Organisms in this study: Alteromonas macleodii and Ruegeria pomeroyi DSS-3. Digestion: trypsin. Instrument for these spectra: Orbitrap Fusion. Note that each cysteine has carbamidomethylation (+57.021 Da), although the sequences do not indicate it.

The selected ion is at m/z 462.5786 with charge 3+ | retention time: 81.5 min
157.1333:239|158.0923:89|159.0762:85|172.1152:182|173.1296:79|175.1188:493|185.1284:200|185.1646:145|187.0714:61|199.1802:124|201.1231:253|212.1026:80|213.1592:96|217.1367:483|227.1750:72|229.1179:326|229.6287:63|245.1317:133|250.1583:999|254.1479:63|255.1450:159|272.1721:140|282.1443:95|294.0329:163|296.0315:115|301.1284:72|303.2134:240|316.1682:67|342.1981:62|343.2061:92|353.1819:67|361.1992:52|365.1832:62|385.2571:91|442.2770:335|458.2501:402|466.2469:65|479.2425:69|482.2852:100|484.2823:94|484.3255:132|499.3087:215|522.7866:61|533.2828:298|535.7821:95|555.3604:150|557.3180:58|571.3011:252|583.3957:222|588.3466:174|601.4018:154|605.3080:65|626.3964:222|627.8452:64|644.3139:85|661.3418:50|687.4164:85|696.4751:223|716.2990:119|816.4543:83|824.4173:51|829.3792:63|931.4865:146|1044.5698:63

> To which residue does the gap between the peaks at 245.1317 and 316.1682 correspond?
The peaks are 71.0365 apart, matching alanine (A) with residue mass 71.0371.

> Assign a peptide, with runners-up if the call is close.
MLALLDDDPRAR
Probability correct: 0.99

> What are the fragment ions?
ion	m/z
y1+	175.1188
y4+	499.3087
y4++	250.1583
y6++	365.1832
y8++	479.2425
y9++	535.7821
y10++	571.3011
y11++	627.8452
b2+	245.1317
b3+	316.1682
y1-NH3+	158.0923
y4-NH3+	482.2852
a2+	217.1367
Likely interfering peptide: VEIVVIPR (2+, m/z 462.80): b2+ 229.1179, y2+ 272.1721, y3+ 385.2571, y4+ 484.3255, y5+ 583.3957, y6+ 696.4751